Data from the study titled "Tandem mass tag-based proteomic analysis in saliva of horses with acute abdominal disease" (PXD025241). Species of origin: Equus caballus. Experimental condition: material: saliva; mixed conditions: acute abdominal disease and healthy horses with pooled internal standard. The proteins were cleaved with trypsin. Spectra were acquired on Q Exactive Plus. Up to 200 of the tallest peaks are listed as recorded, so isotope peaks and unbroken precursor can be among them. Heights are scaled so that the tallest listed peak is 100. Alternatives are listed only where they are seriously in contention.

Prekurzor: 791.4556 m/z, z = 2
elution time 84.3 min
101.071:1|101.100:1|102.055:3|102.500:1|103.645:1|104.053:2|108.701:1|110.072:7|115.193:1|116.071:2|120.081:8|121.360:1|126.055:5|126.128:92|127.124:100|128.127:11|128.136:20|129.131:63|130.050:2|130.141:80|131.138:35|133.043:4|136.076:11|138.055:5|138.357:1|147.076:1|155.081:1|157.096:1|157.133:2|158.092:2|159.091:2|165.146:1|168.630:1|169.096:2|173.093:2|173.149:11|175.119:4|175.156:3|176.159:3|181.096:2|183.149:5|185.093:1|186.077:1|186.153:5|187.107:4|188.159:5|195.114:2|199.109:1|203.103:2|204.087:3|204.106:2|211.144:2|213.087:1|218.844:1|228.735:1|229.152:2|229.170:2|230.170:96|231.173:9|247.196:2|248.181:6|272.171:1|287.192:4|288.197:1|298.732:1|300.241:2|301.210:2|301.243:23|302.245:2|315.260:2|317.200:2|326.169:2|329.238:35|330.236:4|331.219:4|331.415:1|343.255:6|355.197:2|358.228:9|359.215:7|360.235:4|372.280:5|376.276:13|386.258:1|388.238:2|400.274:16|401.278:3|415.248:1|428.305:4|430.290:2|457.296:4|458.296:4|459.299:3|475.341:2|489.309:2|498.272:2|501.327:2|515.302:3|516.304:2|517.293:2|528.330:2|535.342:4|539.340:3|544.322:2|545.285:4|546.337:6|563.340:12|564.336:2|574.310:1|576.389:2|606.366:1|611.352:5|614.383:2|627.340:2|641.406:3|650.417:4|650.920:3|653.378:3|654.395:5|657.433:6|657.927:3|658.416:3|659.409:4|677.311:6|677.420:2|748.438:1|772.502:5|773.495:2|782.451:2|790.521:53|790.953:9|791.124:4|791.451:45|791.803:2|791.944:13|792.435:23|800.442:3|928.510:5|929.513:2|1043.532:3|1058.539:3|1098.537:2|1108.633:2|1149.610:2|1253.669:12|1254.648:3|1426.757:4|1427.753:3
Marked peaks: y1 +K[TMT6plex] = 376.28 | y2 +Y = 539.34 | y3 +N = 653.38 | y4 +F = 800.44 | y6 +GA = 928.51 | y7 +D = 1043.53 | y9 +PI = 1253.67 | y9²⁺ = 627.34 | b1 +[TMT6plex]-V = 329.24 | b4 +PID = 654.40 | b6 +GA = 782.45 | a1 = 301.24 | precursor²⁺ = 791.45 | int. PID = 326.17 | immonium F = 120.08 | immonium Y = 136.08 | tag ion = 230.17 | tag reporter = 126.13 | tag reporter = 127.12 | tag reporter = 128.13 | tag reporter = 128.14 | tag reporter = 129.13 | tag reporter = 130.14 | tag reporter = 131.14 | tag ion iso1 = 231.17 | a1 iso1 = 302.25 | y6 iso1 = 929.51
Candidate: [TMT6plex]-VPIDGAFNYK[TMT6plex]
Conf.: very high, 99%
Runners-up: none in contention
Chemical formula: C69[13C]8H118N14[15N]2O19 | Calculated monoisotopic mass: 1580.8968 Da | Error: -0.1 ppm | Matched intensity: 61% | Bonds covered: 7 of 9 | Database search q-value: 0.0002 | From protein: Prolactin-inducible protein homolog (PIP, F6V6R7) | Position in protein: 76-85 | Precursor neutral mass: 1580.897 Da | Residues whose order the peaks leave open: P2-I3, G5-A6